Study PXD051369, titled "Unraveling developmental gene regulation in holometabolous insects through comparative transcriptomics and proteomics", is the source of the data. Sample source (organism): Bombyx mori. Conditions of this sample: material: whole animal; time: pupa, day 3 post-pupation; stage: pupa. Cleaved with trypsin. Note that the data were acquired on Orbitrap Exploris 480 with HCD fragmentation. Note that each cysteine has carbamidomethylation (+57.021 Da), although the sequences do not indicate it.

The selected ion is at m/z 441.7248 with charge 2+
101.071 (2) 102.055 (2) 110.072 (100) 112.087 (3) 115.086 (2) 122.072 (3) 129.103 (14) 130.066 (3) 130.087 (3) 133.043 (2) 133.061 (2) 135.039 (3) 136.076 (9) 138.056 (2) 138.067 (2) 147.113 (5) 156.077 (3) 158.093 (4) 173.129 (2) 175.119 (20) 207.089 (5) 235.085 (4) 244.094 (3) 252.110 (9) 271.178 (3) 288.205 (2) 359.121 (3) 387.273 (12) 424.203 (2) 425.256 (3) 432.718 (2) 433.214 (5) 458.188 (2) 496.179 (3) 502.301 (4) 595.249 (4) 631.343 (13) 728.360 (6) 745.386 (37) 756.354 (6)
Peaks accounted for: 102.055 is immonium E; 110.072 is immonium H; 112.087 is immonium R-NH3; 158.093 is y1-NH3; 175.119 is y1; 235.085 is b2-NH3; 244.094 is internal-NE; 252.110 is b2; 271.178 is y2-NH3; 288.205 is y2; 359.121 is internal-NED; 387.273 is y3; 432.718 is parent-H2O++; 433.214 is parent-NH3++; 458.188 is internal-NEDV; 496.179 is b4; 502.301 is y4; 595.249 is b5; 631.343 is y5; 728.360 is y6-NH3; 745.386 is y6
Candidate peptides:
- HNEDVLR: almost certain, 99%
Mods: none
Chemical formula: C36H59N13O13
Precursor mass error: -0.5 ppm
Bond coverage: 6 of 6
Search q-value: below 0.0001
Measured neutral mass: 881.435 Da